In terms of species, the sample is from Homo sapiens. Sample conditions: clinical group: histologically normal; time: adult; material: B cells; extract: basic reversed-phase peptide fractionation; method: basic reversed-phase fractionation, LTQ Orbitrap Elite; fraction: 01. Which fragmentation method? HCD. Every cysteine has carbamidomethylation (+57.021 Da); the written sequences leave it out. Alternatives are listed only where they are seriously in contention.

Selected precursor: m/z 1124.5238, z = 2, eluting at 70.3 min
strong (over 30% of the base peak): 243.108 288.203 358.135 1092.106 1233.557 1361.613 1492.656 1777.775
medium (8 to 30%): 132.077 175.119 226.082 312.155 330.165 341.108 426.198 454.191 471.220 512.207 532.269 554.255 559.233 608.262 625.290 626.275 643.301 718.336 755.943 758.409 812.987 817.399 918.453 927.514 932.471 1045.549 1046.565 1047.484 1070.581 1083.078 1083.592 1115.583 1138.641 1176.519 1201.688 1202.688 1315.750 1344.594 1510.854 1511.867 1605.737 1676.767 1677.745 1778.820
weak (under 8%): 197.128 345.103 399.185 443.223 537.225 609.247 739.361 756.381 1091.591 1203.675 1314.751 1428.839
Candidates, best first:
1) NQDITALMQGEETVGEEDIR, almost certain, 99%
PTMs: none | Error: +0.2 ppm | Intensity explained: 58% | Protein: Interferon-induced GTP-binding protein Mx1 (MX1, P20591) | Neutral mass: 2247.033 Da
Labelled peaks: 175.12 y1, 226.08 b2-NH3, 243.11 b2, 288.20 y2, 312.16 internal DIT-H2O, 330.17 internal DIT, 341.11 b3-NH3, 358.14 b3, 443.22 a4, 454.19 b4-NH3, 471.22 b4, 532.27 y4, 554.26 b5-H2O, 625.29 b6-H2O, 626.28 b6-NH3, 643.30 b6, 718.34 y6, 739.36 b7-NH3, 756.38 b7, 817.40 y7, 918.45 y8, 1047.48 y9, 1176.52 y10, 1233.56 y11, 1344.59 y12-NH3, 1361.61 y12, 1492.66 y13, 1605.74 y14, 1676.77 y15